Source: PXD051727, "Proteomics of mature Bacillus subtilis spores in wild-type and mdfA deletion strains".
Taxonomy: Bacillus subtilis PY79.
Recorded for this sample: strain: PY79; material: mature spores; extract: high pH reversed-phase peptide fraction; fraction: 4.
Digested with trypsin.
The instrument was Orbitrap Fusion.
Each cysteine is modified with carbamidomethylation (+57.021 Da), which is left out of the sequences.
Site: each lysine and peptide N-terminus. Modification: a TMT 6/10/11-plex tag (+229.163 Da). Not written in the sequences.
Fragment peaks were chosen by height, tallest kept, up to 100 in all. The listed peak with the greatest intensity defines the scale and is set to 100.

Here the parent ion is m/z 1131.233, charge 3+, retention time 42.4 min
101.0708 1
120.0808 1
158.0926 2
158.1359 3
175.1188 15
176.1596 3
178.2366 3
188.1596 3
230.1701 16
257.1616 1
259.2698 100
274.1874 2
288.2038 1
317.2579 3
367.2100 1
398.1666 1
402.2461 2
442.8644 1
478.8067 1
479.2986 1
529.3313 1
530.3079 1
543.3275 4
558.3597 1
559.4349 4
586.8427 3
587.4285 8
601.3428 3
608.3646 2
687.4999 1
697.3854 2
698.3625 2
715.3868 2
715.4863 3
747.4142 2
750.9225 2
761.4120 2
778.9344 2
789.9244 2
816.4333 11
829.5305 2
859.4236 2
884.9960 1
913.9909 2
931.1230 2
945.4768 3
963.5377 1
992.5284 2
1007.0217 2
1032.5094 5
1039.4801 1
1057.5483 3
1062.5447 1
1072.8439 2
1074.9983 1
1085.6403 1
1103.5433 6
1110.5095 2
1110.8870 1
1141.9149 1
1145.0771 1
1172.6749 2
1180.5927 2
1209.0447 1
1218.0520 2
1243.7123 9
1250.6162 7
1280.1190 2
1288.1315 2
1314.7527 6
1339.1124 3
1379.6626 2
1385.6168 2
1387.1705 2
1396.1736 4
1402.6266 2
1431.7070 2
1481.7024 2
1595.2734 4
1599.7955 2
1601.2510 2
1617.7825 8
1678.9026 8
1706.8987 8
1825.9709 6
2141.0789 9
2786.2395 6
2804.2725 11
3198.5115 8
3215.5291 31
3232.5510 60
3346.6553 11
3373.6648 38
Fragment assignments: none
Sequences that fit: no reliable match